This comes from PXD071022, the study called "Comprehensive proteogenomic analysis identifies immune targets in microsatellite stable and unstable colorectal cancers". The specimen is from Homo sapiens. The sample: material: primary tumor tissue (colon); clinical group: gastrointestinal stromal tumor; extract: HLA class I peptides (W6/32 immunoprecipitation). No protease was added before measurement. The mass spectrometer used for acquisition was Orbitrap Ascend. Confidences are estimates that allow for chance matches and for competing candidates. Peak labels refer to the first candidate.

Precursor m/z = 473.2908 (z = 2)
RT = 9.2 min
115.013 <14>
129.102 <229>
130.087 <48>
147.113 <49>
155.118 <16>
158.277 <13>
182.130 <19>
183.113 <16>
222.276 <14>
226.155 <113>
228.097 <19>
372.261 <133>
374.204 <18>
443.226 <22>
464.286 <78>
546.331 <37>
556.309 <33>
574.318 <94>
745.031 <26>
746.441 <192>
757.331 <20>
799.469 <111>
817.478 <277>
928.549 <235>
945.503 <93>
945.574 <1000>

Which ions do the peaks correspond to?
147.113 -> y1, 372.261 -> y3, 746.441 -> y7, 817.478 -> y8, 374.204 -> b4, 574.318 -> b6, 799.469 -> b8, 129.102 -> y1-H2O, 130.087 -> y1-NH3, 182.130 -> b2-H2O, 183.113 -> b2-NH3, 443.226 -> b5-H2O, 556.309 -> b6-H2O, 464.286 -> precursor-H2O++, 945.574 -> precursor

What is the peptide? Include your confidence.
KASSSLPKK, probability 0.99

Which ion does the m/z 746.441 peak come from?
m/z 746.441 = y7; the last 7 residues (SSSLPKK), charge 1+.

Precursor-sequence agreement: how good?
The calculated m/z is 473.2900, so the error is +1.7 ppm.